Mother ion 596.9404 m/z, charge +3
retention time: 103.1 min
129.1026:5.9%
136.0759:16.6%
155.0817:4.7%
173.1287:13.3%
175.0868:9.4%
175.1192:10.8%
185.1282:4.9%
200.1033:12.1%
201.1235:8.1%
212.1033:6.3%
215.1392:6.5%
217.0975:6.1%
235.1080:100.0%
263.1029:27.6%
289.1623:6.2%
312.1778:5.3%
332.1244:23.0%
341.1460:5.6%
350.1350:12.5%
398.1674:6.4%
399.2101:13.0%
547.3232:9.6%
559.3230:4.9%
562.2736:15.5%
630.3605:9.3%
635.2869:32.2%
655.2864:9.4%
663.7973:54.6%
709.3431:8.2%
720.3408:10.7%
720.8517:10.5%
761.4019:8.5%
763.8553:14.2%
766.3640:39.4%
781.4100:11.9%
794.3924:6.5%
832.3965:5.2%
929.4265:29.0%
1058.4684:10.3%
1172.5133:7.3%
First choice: DFSLGPNEYGFYSHR (confident)
Error: +5.0 ppm
Intensity explained: 80%
Bonds covered: 13 of 14
Protein match: alpha-glucosidase (CD98hc, A0A0B4KGE4)
Species: Drosophila melanogaster
Matched peaks: immonium Y 136.08 | int. GP 155.08 | int. SL-CO 173.13 | y1 175.12 | int. SL 201.12 | int. PN 212.10 | a2 235.11 | b2 263.10 | y2 312.18 | b3-H2O 332.12 | int. PNE 341.15 | b3 350.14 | int. GPNE 398.17 | y3 399.21 | y4 562.27 | y10++ 635.29 | y11-NH3++ 655.29 | y11++ 663.80 | y5 709.34 | y12++ 720.34 | y13++ 763.86 | y6 766.36 | y7 929.43 | y8 1058.47 | y9 1172.51

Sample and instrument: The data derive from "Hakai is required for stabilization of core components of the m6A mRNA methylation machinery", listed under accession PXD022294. Sampled organism(s): Drosophila melanogaster. The peptides result from digestion with trypsin. Data were collected with HCD fragmentation on Q Exactive Plus.